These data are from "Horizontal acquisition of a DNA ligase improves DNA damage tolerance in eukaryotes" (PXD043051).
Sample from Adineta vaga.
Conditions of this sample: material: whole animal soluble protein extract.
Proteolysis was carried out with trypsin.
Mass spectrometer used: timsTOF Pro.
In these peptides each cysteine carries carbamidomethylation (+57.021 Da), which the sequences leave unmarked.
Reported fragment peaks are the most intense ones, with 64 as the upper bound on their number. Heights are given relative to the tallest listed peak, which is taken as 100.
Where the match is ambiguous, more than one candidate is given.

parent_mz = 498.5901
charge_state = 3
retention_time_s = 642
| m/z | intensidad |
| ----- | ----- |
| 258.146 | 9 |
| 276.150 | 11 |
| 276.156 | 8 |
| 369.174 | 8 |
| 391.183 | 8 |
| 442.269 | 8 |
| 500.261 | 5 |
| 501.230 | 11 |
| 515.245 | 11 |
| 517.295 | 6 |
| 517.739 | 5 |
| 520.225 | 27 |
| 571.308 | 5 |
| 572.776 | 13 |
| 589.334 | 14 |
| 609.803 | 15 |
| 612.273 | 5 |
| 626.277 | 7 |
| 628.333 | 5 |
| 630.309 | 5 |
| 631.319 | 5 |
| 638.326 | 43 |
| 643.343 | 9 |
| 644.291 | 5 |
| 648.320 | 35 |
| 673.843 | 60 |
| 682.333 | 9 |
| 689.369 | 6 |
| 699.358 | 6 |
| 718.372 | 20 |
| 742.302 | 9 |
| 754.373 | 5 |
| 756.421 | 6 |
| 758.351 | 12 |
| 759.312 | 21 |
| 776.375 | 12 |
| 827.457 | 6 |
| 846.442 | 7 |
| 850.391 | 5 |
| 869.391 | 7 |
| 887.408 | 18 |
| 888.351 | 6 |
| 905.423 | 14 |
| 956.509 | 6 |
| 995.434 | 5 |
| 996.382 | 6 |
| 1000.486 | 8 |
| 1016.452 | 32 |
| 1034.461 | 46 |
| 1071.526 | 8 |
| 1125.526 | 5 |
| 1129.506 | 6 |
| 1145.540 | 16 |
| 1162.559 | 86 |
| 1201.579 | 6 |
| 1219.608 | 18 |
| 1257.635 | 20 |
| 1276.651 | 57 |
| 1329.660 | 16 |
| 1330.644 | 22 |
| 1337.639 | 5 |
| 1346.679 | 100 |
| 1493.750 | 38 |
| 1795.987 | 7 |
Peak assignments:
258.146,y2-H2O
276.156,y2
391.183,y3
442.269,internal ALKE
501.230,internal QKED
515.245,internal KEEQ
517.739,y8++
520.225,y4
572.776,y9-H2O++
589.334,b5
609.803,b10++
630.309,y5-H2O
638.326,y10++
648.320,y5
673.843,y11++
718.372,b6
776.375,y6
846.442,b7
887.408,y7-H2O
905.423,y7
1016.452,y8-H2O
1034.461,y8
1145.540,y9-NH3
1162.559,y9
1201.579,b10-NH3
1257.635,y10-H2O
1329.660,y11-NH3
1346.679,y11
1493.750,p
Assignment: FALKEEQKEDEK
Probability: 0.99
PTMs: none
Elemental formula: C65H104N16O24
Calculated mass: 1492.7409 Da
Matched intensity: 69%
Backbone bonds with an ion: 10 of 11
Observed mass: 1492.748 Da